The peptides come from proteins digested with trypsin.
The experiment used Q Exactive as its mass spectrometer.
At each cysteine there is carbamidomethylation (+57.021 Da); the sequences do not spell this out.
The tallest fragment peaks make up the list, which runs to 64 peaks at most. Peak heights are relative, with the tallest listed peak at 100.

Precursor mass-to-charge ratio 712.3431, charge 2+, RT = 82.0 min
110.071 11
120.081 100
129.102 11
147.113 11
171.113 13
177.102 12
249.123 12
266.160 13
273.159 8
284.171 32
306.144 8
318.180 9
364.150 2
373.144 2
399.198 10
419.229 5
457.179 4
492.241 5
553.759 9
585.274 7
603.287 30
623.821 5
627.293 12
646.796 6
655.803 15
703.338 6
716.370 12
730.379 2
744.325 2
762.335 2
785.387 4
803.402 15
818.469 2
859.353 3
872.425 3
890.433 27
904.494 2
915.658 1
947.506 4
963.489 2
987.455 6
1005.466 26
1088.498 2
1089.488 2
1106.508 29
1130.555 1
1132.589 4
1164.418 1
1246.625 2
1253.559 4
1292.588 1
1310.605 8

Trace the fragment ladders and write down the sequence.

The precursor ion at m/z 712.3431 carries charge 2+, so its neutral mass is 1422.672 Da.

y series read C-terminus first; origin at water plus a proton (19.018):
y1 147.113: +128.095 = K
y2 284.171: +137.058 = H
y3 399.198: +115.027 = D
y5 603.287: +204.089 = a gap, perhaps F + G
y6 716.370: +113.083 = L/I
y7 803.402: +87.032 = S
y8 890.433: +87.031 = S
y9 1005.466: +115.033 = D
y10 1106.508: +101.042 = T
y12 1310.605: +204.097 = a gap, perhaps F + G
Intact peptide (MH+) less the final y ion: 113.07 = L/I

b ions in order from the N-terminus, measured from a proton (1.007):
b2 171.113: +170.106 = a gap, perhaps A + V, or G + L/I
b3 318.180: +147.067 = F
b4 419.229: +101.049 = T

Given the precursor mass, the b ion at 171.113 and the y ion at 1310.605 break bonds that are 57.03 apart: G

The steps fix LGFTDSSL[gap 204.089]DHK, where a mass stands for residues that they leave open. Read L as L or I.

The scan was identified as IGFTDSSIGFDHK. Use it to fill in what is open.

- GF: calculated 204.090, observed 204.089
The whole peptide comes to 1422.678 Da, against 1422.672 measured.

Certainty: secure, 99%
Fragment ions: H immonium at 110.071, F immonium at 120.081, y1-H2O at 129.102, y1 at 147.113, b2 at 171.113, int. FT at 249.123, y2-H2O at 266.160, y2 at 284.171, int. GFT at 306.144, b3 at 318.180, int. FTD at 364.150, y3 at 399.198, b4 at 419.229, int. GFDH at 457.179, y10++ at 553.759, y5-H2O at 585.274, y5 at 603.287, y11++ at 627.293, y12-H2O++ at 646.796, y12++ at 655.803, precursor-H2O++ at 703.338, y6 at 716.370, y7-H2O at 785.387, y7 at 803.402, y8-H2O at 872.425, y8 at 890.433, y9-H2O at 987.455, y9 at 1005.466, y10-H2O at 1088.498, y10-NH3 at 1089.488, y10 at 1106.508, y12-H2O at 1292.588, y12 at 1310.605